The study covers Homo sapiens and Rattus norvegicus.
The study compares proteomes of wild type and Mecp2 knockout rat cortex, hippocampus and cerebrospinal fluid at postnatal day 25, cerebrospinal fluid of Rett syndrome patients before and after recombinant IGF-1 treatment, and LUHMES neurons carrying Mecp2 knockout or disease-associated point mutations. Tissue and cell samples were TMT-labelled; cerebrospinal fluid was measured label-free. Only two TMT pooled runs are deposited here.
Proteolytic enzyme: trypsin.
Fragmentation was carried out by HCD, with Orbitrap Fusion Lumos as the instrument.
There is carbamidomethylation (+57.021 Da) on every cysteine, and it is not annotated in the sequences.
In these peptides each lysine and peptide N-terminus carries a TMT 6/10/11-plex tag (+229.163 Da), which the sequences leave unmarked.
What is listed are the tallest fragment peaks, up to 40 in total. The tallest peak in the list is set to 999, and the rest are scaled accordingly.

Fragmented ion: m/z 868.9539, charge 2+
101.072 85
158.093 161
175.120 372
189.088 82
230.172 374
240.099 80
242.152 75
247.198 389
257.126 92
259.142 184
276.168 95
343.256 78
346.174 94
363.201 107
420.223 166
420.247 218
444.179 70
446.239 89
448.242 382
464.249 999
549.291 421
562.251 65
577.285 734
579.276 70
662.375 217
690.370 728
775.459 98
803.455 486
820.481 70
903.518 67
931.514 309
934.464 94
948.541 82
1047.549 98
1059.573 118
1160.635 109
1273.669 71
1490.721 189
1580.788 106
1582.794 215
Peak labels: 101.07 (imm. Q), 158.09 (y1-NH3+), 175.12 (y1+), 189.09 (internal-TS), 230.17 (tag ion), 242.15 (internal-LQ), 257.13 (internal-QQ), 259.14 (y2-NH3+), 276.17 (y2+), 346.17 (y3-NH3+), 363.20 (y3+), 420.25 (a1+), 446.24 (y4-H2O+), 448.24 (b1+), 464.25 (y4+), 549.29 (a2+), 562.25 (y5-NH3+), 577.29 (b2+), 579.28 (y5+), 662.38 (a3+), 690.37 (b3+), 775.46 (a4+), 803.46 (b4+), 903.52 (a5+), 931.51 (b5+), 934.46 (y8+), 1047.55 (y9+), 1059.57 (b6+), 1160.64 (y10+), 1273.67 (b8+)
Putative peptide: W(diox)ELLQQVDTSTR
Assignment confidence: high, 90%
Next best: nothing close
Chemical formula: C72[13C]4H122N19[15N]O26
Theoretical neutral mass: 1735.8944 Da
Intensity explained: 83%
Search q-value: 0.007
Residues the ladder does not order: none